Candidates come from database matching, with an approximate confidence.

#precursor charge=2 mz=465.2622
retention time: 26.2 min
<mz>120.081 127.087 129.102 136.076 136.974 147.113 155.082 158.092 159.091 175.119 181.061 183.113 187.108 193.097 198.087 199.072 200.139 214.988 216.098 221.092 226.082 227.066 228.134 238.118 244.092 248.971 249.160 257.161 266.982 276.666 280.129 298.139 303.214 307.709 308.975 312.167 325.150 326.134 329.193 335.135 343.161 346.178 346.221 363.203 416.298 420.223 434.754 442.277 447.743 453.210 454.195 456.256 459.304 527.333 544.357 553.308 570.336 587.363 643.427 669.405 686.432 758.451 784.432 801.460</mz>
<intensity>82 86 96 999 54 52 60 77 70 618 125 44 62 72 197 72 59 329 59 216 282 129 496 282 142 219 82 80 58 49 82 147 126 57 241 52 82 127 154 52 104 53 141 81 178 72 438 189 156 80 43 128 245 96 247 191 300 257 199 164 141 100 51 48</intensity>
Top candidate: QDVQLK(+43.01)R (90%)
Elemental formula: C38H68N14O13
Explained intensity: 35%
Bonds covered: 6 of 6
Species: Salpingoeca rosetta
Order taken from the database: none
Peaks accounted for:
175.119 → y_1
570.336 → y_4-NH3
226.082 → b_2-H2O
587.363 → y_4
459.304 → y_3
442.277 → y_3-NH3
669.405 → y_5-NH3
329.193 → y_2-NH3
244.092 → b_2
686.432 → y_5
346.221 → y_2
227.066 → b_2-NH3
456.256 → prec-H2O²⁺
326.134 → b_3-NH3
343.161 → b_3
325.150 → b_3-H2O
453.210 → b_4-H2O
158.092 → y_1-NH3
216.098 → a_2
784.432 → y_6-NH3
801.460 → y_6
454.195 → b_4-NH3

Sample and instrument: The enzyme used for digestion was trypsin.